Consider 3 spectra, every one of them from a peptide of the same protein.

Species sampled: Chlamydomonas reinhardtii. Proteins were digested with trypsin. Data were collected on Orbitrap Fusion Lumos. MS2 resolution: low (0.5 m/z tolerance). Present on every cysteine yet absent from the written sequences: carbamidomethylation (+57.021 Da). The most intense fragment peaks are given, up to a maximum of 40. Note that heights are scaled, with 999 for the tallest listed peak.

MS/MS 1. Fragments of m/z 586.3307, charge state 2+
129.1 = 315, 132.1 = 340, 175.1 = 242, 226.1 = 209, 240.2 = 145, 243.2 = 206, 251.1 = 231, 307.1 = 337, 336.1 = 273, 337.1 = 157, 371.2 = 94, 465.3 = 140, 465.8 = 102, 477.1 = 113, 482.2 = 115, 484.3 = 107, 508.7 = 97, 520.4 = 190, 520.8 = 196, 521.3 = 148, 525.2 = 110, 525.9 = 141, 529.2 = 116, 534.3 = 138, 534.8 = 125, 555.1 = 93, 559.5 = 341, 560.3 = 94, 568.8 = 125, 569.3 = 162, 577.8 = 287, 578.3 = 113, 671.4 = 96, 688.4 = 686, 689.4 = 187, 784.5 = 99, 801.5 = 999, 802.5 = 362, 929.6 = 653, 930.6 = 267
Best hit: NQKIEQQKR
Confidence: 99%
Alternatives: none
Fragment ions: 175.1 -> y1, 226.1 -> b2-NH3, 243.2 -> b2, 307.1 -> b5(2+), 371.2 -> b3, 465.3 -> y7(2+), 484.3 -> b4, 559.5 -> y4, 560.3 -> y4 13C, 671.4 -> y5-NH3, 688.4 -> y5, 689.4 -> y5 13C, 784.5 -> y6-NH3, 801.5 -> y6, 802.5 -> y6 13C, 929.6 -> y7, 930.6 -> y7 13C

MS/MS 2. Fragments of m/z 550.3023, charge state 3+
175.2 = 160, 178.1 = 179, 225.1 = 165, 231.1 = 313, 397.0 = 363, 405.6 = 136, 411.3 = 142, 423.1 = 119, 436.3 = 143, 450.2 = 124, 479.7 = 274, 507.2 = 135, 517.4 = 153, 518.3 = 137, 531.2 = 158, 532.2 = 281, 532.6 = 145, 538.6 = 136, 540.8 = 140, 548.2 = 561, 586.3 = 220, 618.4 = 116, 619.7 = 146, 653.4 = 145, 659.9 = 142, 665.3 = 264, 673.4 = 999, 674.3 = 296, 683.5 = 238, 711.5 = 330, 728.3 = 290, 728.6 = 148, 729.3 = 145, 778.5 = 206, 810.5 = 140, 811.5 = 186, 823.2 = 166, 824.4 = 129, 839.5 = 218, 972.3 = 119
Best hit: RYIDYKHSGLLQR
Confidence: 99%
Alternatives: none
Fragment ions: 175.2 -> y1, 397.0 -> y7-H2O(2+), 405.6 -> y7(2+), 411.3 -> b6-H2O(2+), 479.7 -> b7-H2O(2+), 531.2 -> b4-NH3, 532.2 -> b8(2+), 548.2 -> b4, 586.3 -> y5, 673.4 -> y6, 674.3 -> y6 13C, 711.5 -> b5, 810.5 -> y7, 839.5 -> b6

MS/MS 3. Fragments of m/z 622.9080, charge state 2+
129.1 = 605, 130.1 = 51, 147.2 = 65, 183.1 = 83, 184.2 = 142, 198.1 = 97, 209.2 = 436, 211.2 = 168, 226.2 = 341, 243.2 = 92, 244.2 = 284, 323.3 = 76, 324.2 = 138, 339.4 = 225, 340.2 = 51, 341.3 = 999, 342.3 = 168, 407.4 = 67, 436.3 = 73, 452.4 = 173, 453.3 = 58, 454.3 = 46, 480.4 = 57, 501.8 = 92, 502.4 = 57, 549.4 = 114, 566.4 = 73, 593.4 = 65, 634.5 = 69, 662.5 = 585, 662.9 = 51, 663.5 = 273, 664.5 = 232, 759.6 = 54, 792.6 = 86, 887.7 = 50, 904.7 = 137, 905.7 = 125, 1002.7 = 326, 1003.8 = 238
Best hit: NKPIKPLIPPK
Confidence: 99%
Alternatives: none
Fragment ions: 129.1 -> y1-H2O, 147.2 -> y1, 226.2 -> y2-H2O or b2-NH3, 243.2 -> b2, 244.2 -> y2, 324.2 -> y3-NH3, 341.3 -> y3, 501.8 -> y9(2+) or b9(2+), 549.4 -> y5-H2O, 664.5 -> y6, 792.6 -> y7, 904.7 -> b8, 905.7 -> y8, 1002.7 -> y9, 1003.8 -> y9 13C

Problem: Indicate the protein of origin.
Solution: Small ribosomal subunit protein bS18c (rps18, O20032).

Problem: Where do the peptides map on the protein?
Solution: NQKIEQQKR (40-48), NKPIKPLIPPK (49-59), RYIDYKHSGLLQR (77-89).

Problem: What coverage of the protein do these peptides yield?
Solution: covered=33; length=137 residues; coverage=24%